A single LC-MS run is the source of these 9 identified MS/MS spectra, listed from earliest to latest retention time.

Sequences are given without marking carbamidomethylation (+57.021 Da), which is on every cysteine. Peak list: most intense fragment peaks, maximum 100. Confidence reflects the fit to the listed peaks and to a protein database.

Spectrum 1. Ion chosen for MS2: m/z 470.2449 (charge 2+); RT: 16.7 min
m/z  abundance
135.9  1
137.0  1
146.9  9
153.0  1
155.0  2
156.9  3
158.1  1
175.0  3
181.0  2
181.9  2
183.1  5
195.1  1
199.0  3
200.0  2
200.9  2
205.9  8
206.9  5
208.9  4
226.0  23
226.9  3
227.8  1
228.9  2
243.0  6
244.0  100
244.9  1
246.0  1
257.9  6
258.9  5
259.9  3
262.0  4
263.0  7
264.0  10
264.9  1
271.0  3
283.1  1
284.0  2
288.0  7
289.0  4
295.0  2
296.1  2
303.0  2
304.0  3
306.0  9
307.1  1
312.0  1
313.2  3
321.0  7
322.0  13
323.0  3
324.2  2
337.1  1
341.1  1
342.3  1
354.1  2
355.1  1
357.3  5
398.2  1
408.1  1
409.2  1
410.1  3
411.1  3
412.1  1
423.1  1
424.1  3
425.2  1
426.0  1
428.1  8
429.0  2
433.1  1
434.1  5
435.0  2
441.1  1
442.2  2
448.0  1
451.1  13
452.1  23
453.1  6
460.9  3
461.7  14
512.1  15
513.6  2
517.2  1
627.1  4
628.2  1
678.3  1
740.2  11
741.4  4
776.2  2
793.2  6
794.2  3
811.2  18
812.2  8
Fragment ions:
ion	m/z
y1	146.9
y2	262.0
y4	512.1
y5	627.1
y6	740.2
y7	811.2
b4	428.1
y2-H2O	244.0
b2-NH3	183.1
b4-H2O	410.1
b4 M+1	429.0
y5 M+1	628.2
y6 M+1	741.4
y7 M+1	812.2
Possible peptides: {"KALDSYDK": 0.99}
Monoisotopic mass: 938.4709 Da
Bond coverage: 6 of 7
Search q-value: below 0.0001

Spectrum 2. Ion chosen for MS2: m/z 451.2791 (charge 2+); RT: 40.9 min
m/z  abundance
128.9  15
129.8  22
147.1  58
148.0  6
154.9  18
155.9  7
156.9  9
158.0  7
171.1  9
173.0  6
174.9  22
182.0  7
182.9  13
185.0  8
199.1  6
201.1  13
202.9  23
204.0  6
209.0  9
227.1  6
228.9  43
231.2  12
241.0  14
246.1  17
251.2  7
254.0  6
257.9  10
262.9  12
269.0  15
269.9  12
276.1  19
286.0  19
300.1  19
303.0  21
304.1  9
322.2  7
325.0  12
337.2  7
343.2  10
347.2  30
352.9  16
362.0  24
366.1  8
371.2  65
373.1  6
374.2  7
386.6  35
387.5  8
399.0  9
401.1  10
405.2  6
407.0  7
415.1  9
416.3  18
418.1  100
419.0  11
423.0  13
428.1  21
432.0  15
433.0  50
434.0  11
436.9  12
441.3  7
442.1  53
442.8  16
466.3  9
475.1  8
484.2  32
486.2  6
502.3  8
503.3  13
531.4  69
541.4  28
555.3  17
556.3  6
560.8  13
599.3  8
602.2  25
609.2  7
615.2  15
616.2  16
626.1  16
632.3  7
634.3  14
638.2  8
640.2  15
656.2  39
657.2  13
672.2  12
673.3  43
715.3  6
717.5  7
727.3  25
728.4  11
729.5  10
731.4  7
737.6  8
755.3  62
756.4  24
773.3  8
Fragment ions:
ion	m/z
y1	147.1
y2	246.1
y3	303.0
y4	416.3
y5	503.3
y6	616.2
y7++	386.6
b2	286.0
b6	656.2
b7	755.3
b2-NH3	269.0
a3	371.2
b5 or y6-NH3	599.3
prec-H2O++	442.1
b6 M+1	657.2
b7 M+1	756.4
Possible peptides: {"ERISLGVK": 0.99}
Monoisotopic mass: 900.5393 Da
Bond coverage: 7 of 7
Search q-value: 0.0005

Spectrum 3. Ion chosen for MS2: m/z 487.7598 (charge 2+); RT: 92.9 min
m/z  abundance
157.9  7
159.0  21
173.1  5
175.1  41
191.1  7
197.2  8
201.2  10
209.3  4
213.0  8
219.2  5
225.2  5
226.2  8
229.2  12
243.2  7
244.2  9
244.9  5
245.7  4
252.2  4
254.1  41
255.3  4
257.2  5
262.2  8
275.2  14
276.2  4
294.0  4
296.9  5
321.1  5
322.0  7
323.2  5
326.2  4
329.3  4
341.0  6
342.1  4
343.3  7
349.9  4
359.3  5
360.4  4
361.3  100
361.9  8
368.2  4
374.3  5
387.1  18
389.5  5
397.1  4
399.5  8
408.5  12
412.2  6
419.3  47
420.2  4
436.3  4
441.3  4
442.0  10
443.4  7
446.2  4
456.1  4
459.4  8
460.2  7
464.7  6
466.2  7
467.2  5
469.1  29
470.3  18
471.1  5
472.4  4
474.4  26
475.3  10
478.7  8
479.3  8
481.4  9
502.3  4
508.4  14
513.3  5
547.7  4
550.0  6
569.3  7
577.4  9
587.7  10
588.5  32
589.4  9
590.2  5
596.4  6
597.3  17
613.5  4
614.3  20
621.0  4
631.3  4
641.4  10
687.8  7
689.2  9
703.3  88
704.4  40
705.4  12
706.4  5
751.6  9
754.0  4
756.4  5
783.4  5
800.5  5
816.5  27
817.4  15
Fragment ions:
ion	m/z
y1	175.1
y2	361.3
y3	474.4
y4	588.5
y5	703.3
y6	816.5
b4	387.1
b6	614.3
b7	800.5
b3-H2O	254.1
b6-NH3	597.3
b7-NH3	783.4
a3	244.2
y3 M+1	475.3
y4 M+1	589.4
y5 M+1	704.4
y6 M+1	817.4
Possible peptides: {"ASIDNLWR": 0.99}
Monoisotopic mass: 973.4981 Da
Bond coverage: 6 of 7
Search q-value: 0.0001

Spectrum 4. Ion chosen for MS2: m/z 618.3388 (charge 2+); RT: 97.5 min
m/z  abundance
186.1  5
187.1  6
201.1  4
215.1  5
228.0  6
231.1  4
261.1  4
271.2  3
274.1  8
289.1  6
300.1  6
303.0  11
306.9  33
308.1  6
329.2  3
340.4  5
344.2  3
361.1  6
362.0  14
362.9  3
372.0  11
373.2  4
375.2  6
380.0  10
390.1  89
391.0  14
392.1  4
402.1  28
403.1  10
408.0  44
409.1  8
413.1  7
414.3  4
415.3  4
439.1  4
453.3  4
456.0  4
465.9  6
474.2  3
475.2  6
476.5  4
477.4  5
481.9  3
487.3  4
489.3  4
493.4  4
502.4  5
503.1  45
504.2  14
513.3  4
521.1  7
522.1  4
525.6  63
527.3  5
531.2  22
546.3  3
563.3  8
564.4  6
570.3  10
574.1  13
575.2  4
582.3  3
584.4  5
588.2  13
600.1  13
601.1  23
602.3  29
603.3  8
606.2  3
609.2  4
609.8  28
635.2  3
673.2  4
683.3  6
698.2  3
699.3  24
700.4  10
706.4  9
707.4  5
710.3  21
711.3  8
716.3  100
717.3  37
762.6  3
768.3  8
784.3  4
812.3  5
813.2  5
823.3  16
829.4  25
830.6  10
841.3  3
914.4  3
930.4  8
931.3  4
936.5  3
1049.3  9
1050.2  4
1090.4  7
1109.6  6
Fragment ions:
ion	m/z
y3	375.2
y5	563.3
y6	710.3
y7	823.3
y9	1049.3
y9++	525.6
b2	187.1
b4	413.1
y2-NH3	271.2
y5-NH3	546.3
b9-H2O	930.4
y6 M+1	711.3
b9-H2O M+1	931.3
y9 M+1	1050.2
Possible peptides: {"VSPEIFSTSLR": 0.90}
Monoisotopic mass: 1234.6558 Da
Bond coverage: 5 of 10
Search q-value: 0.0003

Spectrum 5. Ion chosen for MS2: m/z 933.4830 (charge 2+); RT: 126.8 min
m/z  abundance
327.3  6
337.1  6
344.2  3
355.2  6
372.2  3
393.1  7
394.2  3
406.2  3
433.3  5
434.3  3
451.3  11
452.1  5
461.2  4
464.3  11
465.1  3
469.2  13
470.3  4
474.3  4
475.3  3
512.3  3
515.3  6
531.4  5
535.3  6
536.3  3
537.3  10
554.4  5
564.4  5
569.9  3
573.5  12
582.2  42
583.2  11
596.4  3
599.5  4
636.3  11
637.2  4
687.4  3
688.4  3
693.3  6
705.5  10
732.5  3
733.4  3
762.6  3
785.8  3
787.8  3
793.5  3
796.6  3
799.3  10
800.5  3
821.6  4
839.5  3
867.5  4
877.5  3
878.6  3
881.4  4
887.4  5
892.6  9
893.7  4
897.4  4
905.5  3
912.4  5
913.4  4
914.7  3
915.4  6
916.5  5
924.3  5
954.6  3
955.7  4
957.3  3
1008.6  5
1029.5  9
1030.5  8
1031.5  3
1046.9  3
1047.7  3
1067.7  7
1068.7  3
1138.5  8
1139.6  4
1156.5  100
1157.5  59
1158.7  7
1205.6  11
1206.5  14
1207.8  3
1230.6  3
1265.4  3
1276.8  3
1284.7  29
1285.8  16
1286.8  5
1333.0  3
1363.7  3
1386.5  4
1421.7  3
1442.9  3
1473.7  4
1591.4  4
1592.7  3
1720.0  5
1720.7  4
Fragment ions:
ion	m/z
y3	393.1
y4	464.3
y5	535.3
y6	636.3
y7	799.3
y8	912.4
y10	1156.5
y11	1284.7
b4	355.2
b5	469.2
b6	582.2
b9	954.6
b10	1067.7
b11	1230.6
b14	1473.7
b16	1720.0
y10-H2O	1138.5
b4-H2O	337.1
b5-H2O	451.3
b7-NH3	693.3
a6	554.4
y4 M+1	465.1
b5 M+1	470.3
y5 M+1	536.3
b6 M+1	583.2
y6 M+1	637.2
y7 M+1	800.5
y8 M+1	913.4
b10 M+1	1068.7
y10 M+1	1157.5
y11 M+1	1285.8
Possible peptides: {"[-17.0265]-QVGSNIKPFLYTAAMDK": 0.99}
Monoisotopic mass: 1864.9393 Da
Bond coverage: 11 of 16
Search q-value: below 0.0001

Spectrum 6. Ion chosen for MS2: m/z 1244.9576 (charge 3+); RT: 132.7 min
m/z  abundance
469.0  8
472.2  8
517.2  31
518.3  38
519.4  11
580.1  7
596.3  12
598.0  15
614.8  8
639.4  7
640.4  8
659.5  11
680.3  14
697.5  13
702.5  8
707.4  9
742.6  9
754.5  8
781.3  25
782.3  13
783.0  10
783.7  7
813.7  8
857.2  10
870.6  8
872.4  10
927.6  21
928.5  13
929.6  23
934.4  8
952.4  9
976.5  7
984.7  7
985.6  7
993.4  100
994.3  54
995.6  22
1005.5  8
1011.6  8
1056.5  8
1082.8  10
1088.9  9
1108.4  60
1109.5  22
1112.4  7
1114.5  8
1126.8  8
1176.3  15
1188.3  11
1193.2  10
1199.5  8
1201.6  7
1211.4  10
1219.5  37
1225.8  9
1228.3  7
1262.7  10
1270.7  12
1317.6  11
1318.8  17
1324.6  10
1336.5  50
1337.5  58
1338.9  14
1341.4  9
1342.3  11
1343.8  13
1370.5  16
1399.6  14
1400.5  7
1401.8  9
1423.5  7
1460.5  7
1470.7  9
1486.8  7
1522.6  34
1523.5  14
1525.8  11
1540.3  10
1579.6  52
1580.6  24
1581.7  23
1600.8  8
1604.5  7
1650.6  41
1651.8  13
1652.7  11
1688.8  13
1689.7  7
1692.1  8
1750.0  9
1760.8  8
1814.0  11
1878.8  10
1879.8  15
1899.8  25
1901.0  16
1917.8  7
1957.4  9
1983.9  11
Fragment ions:
ion	m/z
y5	517.2
y6	680.3
y7	781.3
y9	993.4
y10	1108.4
y12	1336.5
y13	1522.6
y14	1579.6
y15	1650.6
y17	1878.8
y24++	1317.6
y31++	1688.8
b7	639.4
b10	952.4
b12++	614.8
b19	1983.9
b23++	1199.5
b26++	1370.5
y9-NH3	976.5
b10-H2O	934.4
b12-NH3	1211.4
b13-NH3	1324.6
y7 M+1	782.3
y9 M+1	994.3
y10 M+1	1109.5
y13 M+1	1523.5
y14 M+1	1580.6
y15 M+1	1651.8
y17 M+1	1879.8
Possible peptides: {"VVASPGQGQQFEIQASKVEVAGWVEDPDTYPMAAK": 0.99}
Monoisotopic mass: 3731.8141 Da
Bond coverage: 16 of 34
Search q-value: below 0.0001

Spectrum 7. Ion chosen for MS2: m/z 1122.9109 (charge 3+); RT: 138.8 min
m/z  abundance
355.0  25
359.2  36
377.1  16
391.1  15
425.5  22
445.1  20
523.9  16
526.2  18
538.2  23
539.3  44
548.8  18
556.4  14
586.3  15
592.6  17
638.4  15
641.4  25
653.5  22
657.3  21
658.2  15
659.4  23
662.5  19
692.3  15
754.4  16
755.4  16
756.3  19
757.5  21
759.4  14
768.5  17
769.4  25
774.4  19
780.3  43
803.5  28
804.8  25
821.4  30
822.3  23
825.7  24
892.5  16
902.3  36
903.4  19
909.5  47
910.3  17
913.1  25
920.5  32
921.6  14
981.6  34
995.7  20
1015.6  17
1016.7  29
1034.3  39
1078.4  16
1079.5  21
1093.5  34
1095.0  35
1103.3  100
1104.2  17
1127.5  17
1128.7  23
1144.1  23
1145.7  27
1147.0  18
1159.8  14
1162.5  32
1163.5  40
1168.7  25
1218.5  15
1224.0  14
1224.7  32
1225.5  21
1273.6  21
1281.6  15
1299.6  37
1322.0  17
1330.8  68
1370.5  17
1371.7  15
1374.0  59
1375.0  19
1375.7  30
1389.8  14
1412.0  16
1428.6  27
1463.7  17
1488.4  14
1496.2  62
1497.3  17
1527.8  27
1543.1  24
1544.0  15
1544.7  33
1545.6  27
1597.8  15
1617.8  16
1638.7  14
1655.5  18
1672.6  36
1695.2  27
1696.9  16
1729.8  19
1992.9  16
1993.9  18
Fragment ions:
ion	m/z
y4	539.3
y6	780.3
y7	909.5
y9	1127.5
y11	1299.6
y12	1370.5
y14	1597.8
y19	1992.9
y21++	1103.3
y23++	1224.0
y24++	1273.6
y26++	1374.0
y28++	1496.2
b3	377.1
b7	821.4
b8	920.5
b10	1162.5
b14	1544.7
y11-H2O	1281.6
b8-H2O	902.3
b13-NH3	1428.6
b20++ or y29-H2O+++	1034.3
y7 M+1	910.3
b8 M+1	921.6
y12 M+1	1371.7
b14 M+1	1545.6
y19 M+1	1993.9
Possible peptides: {"FTQPFSLVNQPDAVGAPINAGDFAEQINHIR": 0.99}
Monoisotopic mass: 3365.6793 Da
Bond coverage: 14 of 30
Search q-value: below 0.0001

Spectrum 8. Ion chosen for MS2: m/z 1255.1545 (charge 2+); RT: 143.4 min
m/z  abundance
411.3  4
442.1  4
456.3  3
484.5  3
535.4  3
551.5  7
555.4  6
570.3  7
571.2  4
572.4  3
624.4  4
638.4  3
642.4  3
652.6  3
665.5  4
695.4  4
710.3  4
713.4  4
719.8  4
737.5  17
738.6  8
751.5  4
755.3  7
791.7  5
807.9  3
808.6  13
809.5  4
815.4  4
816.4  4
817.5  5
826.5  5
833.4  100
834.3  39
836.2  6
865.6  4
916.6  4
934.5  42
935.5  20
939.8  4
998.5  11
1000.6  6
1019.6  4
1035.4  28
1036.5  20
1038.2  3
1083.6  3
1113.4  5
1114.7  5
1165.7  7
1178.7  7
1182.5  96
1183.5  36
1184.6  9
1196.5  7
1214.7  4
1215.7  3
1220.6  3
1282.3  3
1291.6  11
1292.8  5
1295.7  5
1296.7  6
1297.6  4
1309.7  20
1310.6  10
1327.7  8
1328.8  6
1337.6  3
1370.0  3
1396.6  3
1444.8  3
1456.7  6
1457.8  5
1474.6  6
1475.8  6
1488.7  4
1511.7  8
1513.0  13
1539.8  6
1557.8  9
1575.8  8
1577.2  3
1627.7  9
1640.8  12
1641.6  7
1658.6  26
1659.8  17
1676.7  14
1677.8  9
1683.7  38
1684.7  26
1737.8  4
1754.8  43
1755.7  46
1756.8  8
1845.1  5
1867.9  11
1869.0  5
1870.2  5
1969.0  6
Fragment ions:
ion	m/z
y8	833.4
y9	934.5
y10	1035.4
y11	1182.5
y12	1295.7
y13	1396.6
y14	1511.7
y16	1683.7
y17	1754.8
y18	1867.9
y19	1969.0
b8	755.3
b9	826.5
b11	998.5
b12	1113.4
b14	1327.7
b15	1474.6
b16	1575.8
b17	1676.7
y8-H2O	815.4
y17-NH3	1737.8
b8-H2O	737.5
b13-H2O	1196.5
b14-H2O	1309.7
b15-H2O	1456.7
b16-H2O	1557.8
b17-H2O	1658.6
a5	456.3
b8-H2O M+1	738.6
y8 M+1	834.3
y9 M+1	935.5
y10 M+1	1036.5
y11 M+1	1183.5
b14-H2O M+1	1310.6
b14 M+1	1328.8
b15-H2O M+1	1457.8
b17 M+1	1677.8
y16 M+1	1684.7
y17 M+1	1755.7
y18 M+1	1869.0
Possible peptides: {"AEGILGTIAGDDTIFTTPANGFTVK": 0.99}
Monoisotopic mass: 2508.2748 Da
Bond coverage: 11 of 24
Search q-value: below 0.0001

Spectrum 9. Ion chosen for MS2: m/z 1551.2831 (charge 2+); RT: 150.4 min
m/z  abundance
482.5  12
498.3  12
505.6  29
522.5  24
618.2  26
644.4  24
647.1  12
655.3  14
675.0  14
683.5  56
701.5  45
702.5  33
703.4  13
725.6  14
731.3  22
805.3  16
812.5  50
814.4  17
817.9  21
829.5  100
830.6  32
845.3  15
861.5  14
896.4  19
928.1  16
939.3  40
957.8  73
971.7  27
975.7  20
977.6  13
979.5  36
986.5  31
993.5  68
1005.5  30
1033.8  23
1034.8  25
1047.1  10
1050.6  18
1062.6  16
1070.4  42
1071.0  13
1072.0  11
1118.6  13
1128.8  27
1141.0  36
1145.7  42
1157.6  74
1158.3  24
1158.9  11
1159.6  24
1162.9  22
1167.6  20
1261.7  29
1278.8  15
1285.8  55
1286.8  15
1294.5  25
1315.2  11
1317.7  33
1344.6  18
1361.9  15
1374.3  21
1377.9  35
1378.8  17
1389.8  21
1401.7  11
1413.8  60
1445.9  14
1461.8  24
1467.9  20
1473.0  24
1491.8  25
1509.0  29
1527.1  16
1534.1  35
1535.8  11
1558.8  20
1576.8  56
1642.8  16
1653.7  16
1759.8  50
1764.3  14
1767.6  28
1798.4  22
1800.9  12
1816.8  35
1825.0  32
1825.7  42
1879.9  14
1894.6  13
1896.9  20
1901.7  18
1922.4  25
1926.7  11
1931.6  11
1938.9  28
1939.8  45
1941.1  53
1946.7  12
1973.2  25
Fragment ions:
ion	m/z
y7	701.5
y8	829.5
y9	957.8
y10	1070.4
y11	1157.6
y12	1285.8
y13	1413.8
y14	1576.8
y16	1825.0
y17	1938.9
b8	993.5
b9	1050.6
b15	1816.8
y14-H2O	1558.8
b7-NH3	861.5
b10-H2O	1145.7
y8 M+1	830.6
y12 M+1	1286.8
Possible peptides: {"QTLYQLMDGLNTFYQQSLQQPVATSAR": 0.99}
Monoisotopic mass: 3100.5288 Da
Bond coverage: 12 of 26
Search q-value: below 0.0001

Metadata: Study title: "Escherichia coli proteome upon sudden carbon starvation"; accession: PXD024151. Sample: Escherichia coli. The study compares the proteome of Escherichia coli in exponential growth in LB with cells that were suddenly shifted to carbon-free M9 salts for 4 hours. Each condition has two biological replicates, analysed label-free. The digesting enzyme was trypsin. These are CID spectra acquired on LTQ Orbitrap Elite. MS2 resolution: low (0.5 m/z tolerance).